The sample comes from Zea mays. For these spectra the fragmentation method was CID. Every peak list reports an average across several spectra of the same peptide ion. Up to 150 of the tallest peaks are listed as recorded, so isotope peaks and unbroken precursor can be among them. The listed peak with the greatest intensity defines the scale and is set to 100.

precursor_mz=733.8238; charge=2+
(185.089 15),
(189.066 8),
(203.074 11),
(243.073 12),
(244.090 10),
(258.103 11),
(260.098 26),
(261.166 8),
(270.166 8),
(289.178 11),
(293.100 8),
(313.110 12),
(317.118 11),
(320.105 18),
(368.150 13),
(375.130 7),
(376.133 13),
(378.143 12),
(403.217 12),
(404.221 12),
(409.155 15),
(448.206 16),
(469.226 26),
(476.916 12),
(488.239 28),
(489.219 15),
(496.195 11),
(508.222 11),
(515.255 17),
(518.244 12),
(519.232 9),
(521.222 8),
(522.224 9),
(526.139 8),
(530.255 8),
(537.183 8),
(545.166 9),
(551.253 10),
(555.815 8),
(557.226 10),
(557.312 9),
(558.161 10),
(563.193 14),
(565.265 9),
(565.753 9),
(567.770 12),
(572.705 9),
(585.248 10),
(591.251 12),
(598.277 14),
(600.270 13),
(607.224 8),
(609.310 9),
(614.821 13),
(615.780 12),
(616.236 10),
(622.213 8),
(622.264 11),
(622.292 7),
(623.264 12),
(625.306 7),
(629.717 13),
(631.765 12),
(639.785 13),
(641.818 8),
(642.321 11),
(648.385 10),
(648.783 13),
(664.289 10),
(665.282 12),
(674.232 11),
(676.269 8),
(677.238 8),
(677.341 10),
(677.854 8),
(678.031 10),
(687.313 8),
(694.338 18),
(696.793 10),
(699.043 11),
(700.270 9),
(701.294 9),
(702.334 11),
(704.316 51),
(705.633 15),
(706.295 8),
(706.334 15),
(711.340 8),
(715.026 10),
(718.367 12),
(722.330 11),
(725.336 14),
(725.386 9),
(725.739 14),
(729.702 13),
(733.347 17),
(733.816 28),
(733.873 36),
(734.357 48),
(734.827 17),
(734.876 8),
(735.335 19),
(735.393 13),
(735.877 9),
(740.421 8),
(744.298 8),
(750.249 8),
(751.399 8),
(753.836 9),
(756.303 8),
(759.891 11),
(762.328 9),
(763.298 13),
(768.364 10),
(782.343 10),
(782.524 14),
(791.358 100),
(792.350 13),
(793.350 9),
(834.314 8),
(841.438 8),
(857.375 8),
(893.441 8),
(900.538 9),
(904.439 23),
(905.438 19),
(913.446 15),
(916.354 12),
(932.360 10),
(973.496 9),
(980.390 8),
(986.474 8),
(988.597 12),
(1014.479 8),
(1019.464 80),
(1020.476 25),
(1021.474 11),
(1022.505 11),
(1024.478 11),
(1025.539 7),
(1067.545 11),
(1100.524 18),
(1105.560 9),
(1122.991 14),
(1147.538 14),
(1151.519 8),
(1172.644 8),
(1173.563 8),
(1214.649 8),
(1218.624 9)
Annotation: y3 = 289.178; y4 = 403.217; y5 = 518.244; y6 = 704.316; y7 = 791.358; y8 = 904.439; y9 = 1019.464; y10 = 1147.538; y11(2+) = 639.785; b2 = 189.066; b3 = 320.105; b5 = 563.193; b6 = 676.269; b7 = 763.298; y6-NH3 = 687.313; y10-H2O(2+) = 565.265; y10-NH3(2+) = 565.753; y12-NH3(2+) = 696.793; b5-H2O = 545.166; b8-NH3 = 932.360; prec(2+) = 733.816; internal-MQD = 375.130; y7 iso1 = 792.350; y7 iso2 = 793.350; y8 iso1 = 905.438; y9 iso1 = 1020.476; y9 iso2 = 1021.474
Potential peptides:
* GMMQDLSWDNAAK	firm
Molecular formula: C61H95N17O21S2 | Calculated mass: 1465.6330 Da | Explained intensity: 28% | Bond coverage: 9 of 12 | Order taken from the database: G1-M2, A11-K13